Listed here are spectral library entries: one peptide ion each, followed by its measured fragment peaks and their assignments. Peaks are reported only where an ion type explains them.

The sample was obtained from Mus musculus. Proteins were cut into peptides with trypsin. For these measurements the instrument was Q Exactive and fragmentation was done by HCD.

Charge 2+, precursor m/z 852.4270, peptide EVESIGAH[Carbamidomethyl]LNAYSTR
175.119 : 24 (y1)
199.073 : 11 (internal ES-H2O)
201.124 : 36 (a2)
211.108 : 25 (b2-H2O)
217.083 : 14 (internal ES)
229.119 : 34 (b2)
276.167 : 7 (y2)
340.151 : 12 (b3-H2O)
363.199 : 17 (y3)
427.184 : 28 (b4-H2O)
445.194 : 14 (b4)
509.759 : 31 (y8 2+)
526.261 : 13 (y4)
545.277 : 15 (y9 2+)
573.786 : 40 (y10 2+)
597.297 : 20 (y5)
630.332 : 21 (y11 2+)
673.848 : 40 (y12 2+)
711.341 : 50 (y6)
729.362 : 12 (y13-H2O 2+)
729.855 : 8 (y13-NH3 2+)
738.371 : 33 (y13 2+)
787.894 : 7 (y14 2+)
788.398 : 8 (y14 2+ 13C)
824.429 : 52 (y7)
843.418 : 51 (precursor-H2O 2+)
843.915 : 62 (precursor-NH3 2+)
880.425 : 19 (b8)
1018.510 : 58 (y8)
1089.547 : 26 (y9)
1146.567 : 100 (y10)
1259.644 : 12 (y11)
1260.639 : 17 (y11 13C)
1346.685 : 18 (y12)
1475.714 : 8 (y13)
Estimated probability: 90%